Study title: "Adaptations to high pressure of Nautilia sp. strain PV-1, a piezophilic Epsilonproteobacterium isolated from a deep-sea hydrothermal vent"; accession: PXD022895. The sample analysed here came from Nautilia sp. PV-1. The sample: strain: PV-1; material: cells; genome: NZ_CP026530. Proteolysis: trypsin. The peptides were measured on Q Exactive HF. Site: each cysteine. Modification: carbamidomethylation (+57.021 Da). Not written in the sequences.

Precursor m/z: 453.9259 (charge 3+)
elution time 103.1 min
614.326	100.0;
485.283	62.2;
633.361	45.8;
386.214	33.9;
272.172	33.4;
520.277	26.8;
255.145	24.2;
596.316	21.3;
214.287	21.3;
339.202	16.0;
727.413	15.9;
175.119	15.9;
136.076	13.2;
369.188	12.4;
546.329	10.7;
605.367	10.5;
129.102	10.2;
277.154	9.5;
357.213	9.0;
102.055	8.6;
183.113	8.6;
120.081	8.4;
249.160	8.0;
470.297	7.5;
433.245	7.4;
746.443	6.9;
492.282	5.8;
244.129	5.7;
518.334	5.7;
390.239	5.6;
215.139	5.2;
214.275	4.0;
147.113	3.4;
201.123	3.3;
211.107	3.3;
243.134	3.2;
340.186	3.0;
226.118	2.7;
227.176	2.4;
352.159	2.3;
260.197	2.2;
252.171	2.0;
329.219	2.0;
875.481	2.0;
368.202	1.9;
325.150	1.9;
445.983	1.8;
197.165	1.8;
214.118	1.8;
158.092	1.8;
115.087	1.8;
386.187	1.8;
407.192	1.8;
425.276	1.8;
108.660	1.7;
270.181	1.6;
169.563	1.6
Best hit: DKLYLIEVNPR (prob. 99%)
Modifications: none
Formula: C62H102N16O18
Theoretical neutral mass: 1358.7558 Da
Error: +0.1 ppm
Backbone bonds with an ion: 9 of 10
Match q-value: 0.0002
Protein: Carbamoyl phosphate synthase large chain (carB, B9L7I5)
Position in protein: 828-838
Residues whose order the peaks leave open: D1-K2
Labelled peaks:
| m/z | ion |
|---|---|
| 102.06 | E immonium |
| 136.08 | Y immonium |
| 158.09 | y1-17 |
| 175.12 | y1 |
| 214.12 | internal VN |
| 215.14 | internal IE-28 |
| 226.12 | b2-18 |
| 227.18 | internal LI |
| 243.13 | internal IE |
| 244.13 | b2 |
| 249.16 | internal LY-28 |
| 255.15 | y2-17 |
| 272.17 | y2 |
| 277.15 | internal LY |
| 329.22 | a3 |
| 339.20 | b3-18 |
| 340.19 | b3-17 |
| 357.21 | b3 |
| 368.20 | y3-18 |
| 369.19 | y3-17 |
| 386.21 | y3 |
| 390.24 | internal LYL |
| 485.28 | y4 |
| 492.28 | a4 |
| 518.33 | internal KLYL |
| 520.28 | b4 |
| 596.32 | y5-18 |
| 605.37 | a5 |
| 614.33 | y5 |
| 633.36 | b5 |
| 727.41 | y6 |
| 746.44 | b6 |
| 875.48 | b7 |